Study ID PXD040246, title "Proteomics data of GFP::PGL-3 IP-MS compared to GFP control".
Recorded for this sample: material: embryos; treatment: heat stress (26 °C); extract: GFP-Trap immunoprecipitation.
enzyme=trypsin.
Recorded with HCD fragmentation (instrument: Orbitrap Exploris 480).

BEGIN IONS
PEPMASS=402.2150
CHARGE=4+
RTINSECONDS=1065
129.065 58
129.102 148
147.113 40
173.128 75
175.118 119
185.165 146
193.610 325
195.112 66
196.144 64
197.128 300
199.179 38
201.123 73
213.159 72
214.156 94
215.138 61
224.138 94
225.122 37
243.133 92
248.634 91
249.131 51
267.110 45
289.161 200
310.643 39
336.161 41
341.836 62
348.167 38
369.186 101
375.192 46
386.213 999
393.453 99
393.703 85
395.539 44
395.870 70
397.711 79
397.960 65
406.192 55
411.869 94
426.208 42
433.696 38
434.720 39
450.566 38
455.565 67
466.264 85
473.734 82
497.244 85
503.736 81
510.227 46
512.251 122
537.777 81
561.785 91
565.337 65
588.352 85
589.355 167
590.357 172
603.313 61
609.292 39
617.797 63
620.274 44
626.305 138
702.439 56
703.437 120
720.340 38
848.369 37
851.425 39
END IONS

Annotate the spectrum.
175.118 y1; 289.161 y3; 386.213 y4; 193.610 y4++; 512.251 y9++; 341.836 y9+++; 561.785 y10++; 626.305 y11++; 455.565 y12+++; 369.186 y4-NH3; 497.244 y5-NH3; 249.131 y5-NH3++; 434.720 y8-H2O++; 503.736 y9-NH3++; 617.797 y11-NH3++; 224.138 b2-H2O; 225.122 b2-NH3; 466.264 b4-H2O; 565.337 b5-H2O; 473.734 b8-H2O++; 537.777 b9-H2O++; 214.156 a2; 397.711 p-H2O++++; 397.960 p-NH3++++; 215.138 int(IE-CO); 243.133 int(IE); 267.110 int(HE); 510.227 int(HEDK)

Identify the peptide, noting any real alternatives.
- QLIEVHEDKQPGGR - 0.99

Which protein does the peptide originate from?
long-chain-fatty-acid--CoA ligase (acs-4, Q20121), residues 116 to 129.

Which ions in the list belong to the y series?
y1, y3, y4, y9, y10, y11 and y12.

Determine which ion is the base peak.
The identity of the m/z 386.213 peak is y4: the last 4 residues (PGGR), charge 1+.